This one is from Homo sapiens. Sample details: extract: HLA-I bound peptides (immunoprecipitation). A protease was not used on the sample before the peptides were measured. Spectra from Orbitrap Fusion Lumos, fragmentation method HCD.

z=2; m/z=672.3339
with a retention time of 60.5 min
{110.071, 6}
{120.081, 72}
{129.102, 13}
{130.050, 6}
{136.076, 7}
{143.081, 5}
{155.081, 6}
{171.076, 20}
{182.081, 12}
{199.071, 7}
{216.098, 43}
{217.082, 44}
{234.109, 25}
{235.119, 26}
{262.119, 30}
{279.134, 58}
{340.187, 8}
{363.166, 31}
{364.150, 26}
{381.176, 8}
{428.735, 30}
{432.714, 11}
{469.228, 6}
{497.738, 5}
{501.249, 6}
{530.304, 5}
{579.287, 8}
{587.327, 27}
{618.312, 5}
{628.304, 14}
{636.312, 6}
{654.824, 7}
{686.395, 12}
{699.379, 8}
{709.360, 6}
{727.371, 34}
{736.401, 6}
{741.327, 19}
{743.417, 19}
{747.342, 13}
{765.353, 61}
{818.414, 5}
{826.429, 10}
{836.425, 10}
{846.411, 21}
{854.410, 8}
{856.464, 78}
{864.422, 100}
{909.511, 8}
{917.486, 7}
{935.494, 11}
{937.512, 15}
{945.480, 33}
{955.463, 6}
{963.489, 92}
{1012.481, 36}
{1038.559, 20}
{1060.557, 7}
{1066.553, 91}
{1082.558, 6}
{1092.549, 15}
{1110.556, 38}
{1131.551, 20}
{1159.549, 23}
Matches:
  HPSSVAGEVVFNT [0.99]
Mods: none; Mass error: +1.1 ppm; Intensity explained: 52%; Cleavages seen: 7 of 12; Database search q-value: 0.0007; Source protein: Carbamoyl-phosphate synthase [ammonia], mitochondrial (CPS1, P31327); Precursor neutral mass: 1342.653 Da
Annotation:
{110.071, 6} <immonium H>
{120.081, 72} <immonium F>
{129.102, 13} <?>
{130.050, 6} <?>
{136.076, 7} <?>
{143.081, 5} <?>
{155.081, 6} <?>
{171.076, 20} <?>
{182.081, 12} <?>
{199.071, 7} <?>
{216.098, 43} <y2-H2O>
{217.082, 44} <y2-NH3>
{234.109, 25} <y2>
{235.119, 26} <b2>
{262.119, 30} <FN internal>
{279.134, 58} <?>
{340.187, 8} <?>
{363.166, 31} <y3-H2O>
{364.150, 26} <y3-NH3>
{381.176, 8} <y3>
{428.735, 30} <?>
{432.714, 11} <b9++>
{469.228, 6} <?>
{497.738, 5} <?>
{501.249, 6} <?>
{530.304, 5} <?>
{579.287, 8} <b6>
{587.327, 27} <?>
{618.312, 5} <?>
{628.304, 14} <?>
{636.312, 6} <b7>
{654.824, 7} <?>
{686.395, 12} <?>
{699.379, 8} <?>
{709.360, 6} <?>
{727.371, 34} <?>
{736.401, 6} <?>
{741.327, 19} <?>
{743.417, 19} <?>
{747.342, 13} <b8-H2O>
{765.353, 61} <b8>
{818.414, 5} <?>
{826.429, 10} <?>
{836.425, 10} <a9>
{846.411, 21} <b9-H2O>
{854.410, 8} <?>
{856.464, 78} <?>
{864.422, 100} <b9>
{909.511, 8} <?>
{917.486, 7} <?>
{935.494, 11} <a10>
{937.512, 15} <?>
{945.480, 33} <b10-H2O>
{955.463, 6} <?>
{963.489, 92} <b10>
{1012.481, 36} <?>
{1038.559, 20} <?>
{1060.557, 7} <?>
{1066.553, 91} <?>
{1082.558, 6} <a11>
{1092.549, 15} <b11-H2O>
{1110.556, 38} <b11>
{1131.551, 20} <?>
{1159.549, 23} <?>